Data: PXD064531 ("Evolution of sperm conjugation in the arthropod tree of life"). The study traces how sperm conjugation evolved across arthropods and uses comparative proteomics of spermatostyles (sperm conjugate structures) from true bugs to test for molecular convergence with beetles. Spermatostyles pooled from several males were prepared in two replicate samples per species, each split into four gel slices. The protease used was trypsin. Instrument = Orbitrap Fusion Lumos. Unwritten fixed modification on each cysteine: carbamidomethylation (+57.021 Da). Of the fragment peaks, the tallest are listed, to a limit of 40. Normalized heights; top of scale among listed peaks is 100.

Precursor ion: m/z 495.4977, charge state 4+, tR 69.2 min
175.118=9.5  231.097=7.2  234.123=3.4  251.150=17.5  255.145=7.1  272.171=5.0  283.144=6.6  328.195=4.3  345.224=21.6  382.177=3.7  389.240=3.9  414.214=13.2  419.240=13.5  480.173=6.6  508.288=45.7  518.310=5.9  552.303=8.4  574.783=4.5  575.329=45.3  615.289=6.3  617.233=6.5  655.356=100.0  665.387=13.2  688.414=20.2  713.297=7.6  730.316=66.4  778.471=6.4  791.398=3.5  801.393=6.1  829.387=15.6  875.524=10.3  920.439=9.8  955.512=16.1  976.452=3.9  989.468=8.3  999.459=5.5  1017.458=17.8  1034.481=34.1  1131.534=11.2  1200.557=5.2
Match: KEKEEFENPCLGVFPR
Confidence in the match: 99%
Monoisotopic mass: 1977.9618 Da
Error: -0.1 ppm
Share of listed intensity explained: 30%
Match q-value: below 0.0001
Stretches of unproven order: K1-F6
Peak labels: 175.118 = y1 +R | 272.171 = y2 +P | 419.240 = y3 +F | 518.310 = y4 +V | 575.329 = y5 +G | 688.414 = y6 +L | 791.398 = b6 | 920.439 = b7 +E | 1034.481 = b8 +N | 1131.534 = b9 +P | 255.145 = y2-NH3 | 1017.458 = b8-NH3
Probably mixed in: LHYSNDVFYAVR/3 at m/z 495.25, with 251.150 = b2 | 345.224 = y3 | 414.214 = b3 | 508.288 = y4 | 615.289 = b5 | 655.356 = y5 | 730.316 = b6 | 829.387 = b7 | 976.452 = b8